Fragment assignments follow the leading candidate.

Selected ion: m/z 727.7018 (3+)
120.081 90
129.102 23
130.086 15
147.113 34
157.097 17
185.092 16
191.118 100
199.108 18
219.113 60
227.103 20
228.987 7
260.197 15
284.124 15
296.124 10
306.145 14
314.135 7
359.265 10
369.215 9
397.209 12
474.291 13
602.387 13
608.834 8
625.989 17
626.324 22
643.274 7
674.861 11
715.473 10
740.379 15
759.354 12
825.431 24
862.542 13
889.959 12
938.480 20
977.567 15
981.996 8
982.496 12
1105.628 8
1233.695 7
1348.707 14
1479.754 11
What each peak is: y1 (147.113), y2 (260.197), y3 (359.265), y4 (474.291), y5 (602.387), y6 (715.473), y7 (862.542), y8 (977.567), y9 (1105.628), y10 (1233.695), y11 (1348.707), y11++ (674.861), y12 (1479.754), y12++ (740.379), y14++ (825.431), y15++ (889.959), y16++ (938.480), y16+++ (625.989), y17++ (981.996), b2 (219.113), b3 (306.145), y1-H2O (129.102), y1-NH3 (130.086), y10-NH3++ (608.834), a2 (191.118), internal SP-CO (157.097), internal SP (185.092), internal PE-CO (199.108), internal PE (227.103), internal PEG (284.124), internal SPE-H2O (296.124), internal SPE (314.135), internal PEGL (397.209), internal PEGLMD (643.274), immonium F (120.081), y16+++ isotope (626.324), y17++ isotope (982.496)
Candidate peptides: {"AFSPEGLMDQQDFLKDVIK": "confident"}
Mods: none; Elemental formula: C98H153N23O31S; Calculated monoisotopic mass: 2180.0824 Da; Precursor error: +0.6 ppm; Bonds covered: 16 of 18; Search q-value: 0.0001

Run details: Proteins were proteolysed with trypsin. Measured on Orbitrap Exploris 480 (HCD).